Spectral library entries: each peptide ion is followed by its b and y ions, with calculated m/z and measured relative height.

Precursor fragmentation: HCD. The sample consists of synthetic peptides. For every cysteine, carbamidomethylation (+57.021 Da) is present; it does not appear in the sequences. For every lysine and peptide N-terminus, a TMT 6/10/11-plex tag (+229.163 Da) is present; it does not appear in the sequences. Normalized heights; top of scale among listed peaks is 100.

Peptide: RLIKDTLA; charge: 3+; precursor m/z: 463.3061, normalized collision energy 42
193.64[53] b(1)++
203.14[27] y(2)+
250.18[13] b(2)++
485.35[27] b(4)++
499.36[27] b(2)+
501.82[13] y(7)++
542.87[100] b(5)++
593.39[13] b(6)++
612.44[47] b(3)+
776.47[13] y(5)+
1002.64[7] y(7)+

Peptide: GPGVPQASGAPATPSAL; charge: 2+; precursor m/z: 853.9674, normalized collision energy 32
132.10[3] y(1)+
203.14[6] y(2)+
287.19[4] b(1)+
290.17[9] y(3)+
387.22[91] y(4)+
441.27[7] b(3)+
488.27[14] y(5)+
540.33[100] b(4)+
656.36[24] y(7)+
727.40[1] y(8)+
765.45[13] b(6)+
836.48[14] b(7)+
923.51[9] b(8)+
980.54[18] b(9)+
1051.57[81] b(10)+
1148.63[1] b(11)+
1167.60[1] y(13)+
1219.66[12] b(12)+
1320.71[25] b(13)+

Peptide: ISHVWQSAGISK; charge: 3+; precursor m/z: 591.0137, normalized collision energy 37
284.18[46] b(3)++
333.71[25] b(4)++
343.25[13] b(1)+
376.28[38] y(1)+
426.75[19] b(5)++
430.29[19] b(2)+
460.27[3] y(7)++
463.31[74] y(2)+
490.78[36] b(6)++
534.30[14] b(7)++
567.35[100] b(3)+
576.39[16] y(3)+
598.32[4] b(9)++
633.41[65] y(4)+
666.41[79] b(4)+
704.45[34] y(5)+
791.48[62] y(6)+
852.49[12] b(5)+
919.54[16] y(7)+
1105.62[4] y(8)+

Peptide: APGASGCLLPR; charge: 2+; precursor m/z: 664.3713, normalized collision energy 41
175.12[24] y(1)+
272.17[48] y(2)+
301.21[82] b(1)+
385.26[11] y(3)+
398.26[2] b(2)+
455.28[9] b(3)+
498.34[13] y(4)+
514.27[3] y(10)++
526.32[21] b(4)+
613.35[12] b(5)+
658.37[4] y(5)+
670.37[24] b(6)+
715.39[10] y(6)+
802.42[34] y(7)+
830.40[50] b(7)+
873.46[9] y(8)+
930.48[26] y(9)+
943.49[18] b(8)+
1027.54[100] y(10)+
1056.57[5] b(9)+

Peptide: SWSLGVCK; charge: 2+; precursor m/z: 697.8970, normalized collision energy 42
317.20[100] b(1)+
376.28[38] y(1)+
503.28[30] b(2)+
536.31[50] y(2)+
590.31[45] b(3)+
635.37[11] y(3)+
692.40[39] y(4)+
703.40[17] b(4)+
760.42[40] b(5)+
805.48[15] y(5)+
859.49[13] b(6)+
892.51[16] y(6)+
1019.52[3] b(7)+
1078.59[4] y(7)+

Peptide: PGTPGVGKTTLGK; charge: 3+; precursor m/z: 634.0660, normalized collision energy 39
327.22[1] b(1)+
376.28[36] y(1)+
384.24[29] b(2)+
433.30[47] y(2)+
485.29[75] b(3)+
546.38[20] y(3)+
553.37[7] y(6)++
576.86[20] b(8)++
581.88[23] y(7)++
627.38[10] b(9)++
631.42[7] y(8)++
639.37[10] b(5)+
647.43[20] y(4)+
659.93[8] y(9)++
677.91[14] b(10)++
708.45[100] y(10)++
734.45[7] b(11)++
738.43[9] b(6)+
748.48[23] y(5)+
758.98[8] y(11)++
762.96[5] b(12)++
787.49[13] y(12)++
795.46[5] b(7)+
1162.76[7] y(7)+
1415.90[7] y(10)+

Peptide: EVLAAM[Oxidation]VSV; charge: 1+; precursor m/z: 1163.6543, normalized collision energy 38
205.12[2] y(2)+
359.21[92] b(1)+
458.28[100] b(2)+
571.37[92] b(3)+
642.40[84] b(4)+
713.44[61] b(5)+
860.47[7] b(6)+